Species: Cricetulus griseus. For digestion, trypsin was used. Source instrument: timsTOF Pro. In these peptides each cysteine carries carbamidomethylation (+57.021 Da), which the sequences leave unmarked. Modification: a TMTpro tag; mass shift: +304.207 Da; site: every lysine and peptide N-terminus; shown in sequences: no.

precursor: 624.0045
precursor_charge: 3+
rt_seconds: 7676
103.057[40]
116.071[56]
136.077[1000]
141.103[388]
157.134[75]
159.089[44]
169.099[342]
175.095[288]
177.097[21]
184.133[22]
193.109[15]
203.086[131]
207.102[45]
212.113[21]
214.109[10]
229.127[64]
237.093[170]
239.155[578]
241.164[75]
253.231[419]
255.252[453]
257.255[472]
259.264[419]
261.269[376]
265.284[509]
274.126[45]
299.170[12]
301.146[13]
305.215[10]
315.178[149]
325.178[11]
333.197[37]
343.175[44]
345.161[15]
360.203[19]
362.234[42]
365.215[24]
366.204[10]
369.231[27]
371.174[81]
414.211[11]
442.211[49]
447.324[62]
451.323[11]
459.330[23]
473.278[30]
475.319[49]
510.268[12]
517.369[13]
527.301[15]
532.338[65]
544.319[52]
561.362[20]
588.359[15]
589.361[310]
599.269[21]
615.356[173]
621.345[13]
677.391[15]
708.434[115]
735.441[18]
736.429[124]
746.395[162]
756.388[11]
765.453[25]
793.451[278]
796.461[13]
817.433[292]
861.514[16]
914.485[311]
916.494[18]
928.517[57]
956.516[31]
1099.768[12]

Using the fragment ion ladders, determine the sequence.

The precursor's neutral mass is 1868.992 Da, given m/z 624.0045 and charge 3+.

y ladder (C-terminus first), start = water + proton (19.018):
y? 473.278: +454.260 = an unresolved gap
y? 544.319: +71.041 = A
y? 615.356: +71.037 = A
y? 746.395: +131.039 = M
y? 817.433: +71.038 = A
y? 914.485: +97.052 = P
Last y -> MH+ (whole peptide): 955.51 = an unresolved gap

b-ion series, N-terminus onward, starting at 1.007 (a proton):
b1 362.234: +361.227 = G with the terminal +304.21
b2 475.319: +113.085 = L/I
b3 532.338: +57.019 = G
b4 589.361: +57.023 = G
b5 736.429: +147.068 = F
b6 793.451: +57.022 = G
b7 956.516: +163.065 = Y

From these steps alone: GLGGFGYPAMAA(454.260 Da). Any L could be I.

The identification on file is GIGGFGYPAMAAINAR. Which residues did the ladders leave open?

INAR weighs 454.265, for the gap of 454.260.
The whole peptide comes to 1868.989 Da, against 1868.992 measured.

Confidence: 0.99
Annotated peaks: Imm-Y (136.08); y2-NH3+ (229.13); internal AIN (299.17); cleaved tag (305.22); y3-NH3+ (343.18); internal AMAA (345.16); b1+ (362.23); internal PAMA (371.17); internal PAMAA (442.21); a2+ (447.32); y4+ (473.28); b2+ (475.32); b3+ (532.34); y5+ (544.32); b4+ (589.36); y6+ (615.36); a5+ (708.43); b5+ (736.43); y7+ (746.40); a6+ (765.45); b6+ (793.45); y8+ (817.43); y9+ (914.49); a7+ (928.52); b7+ (956.52)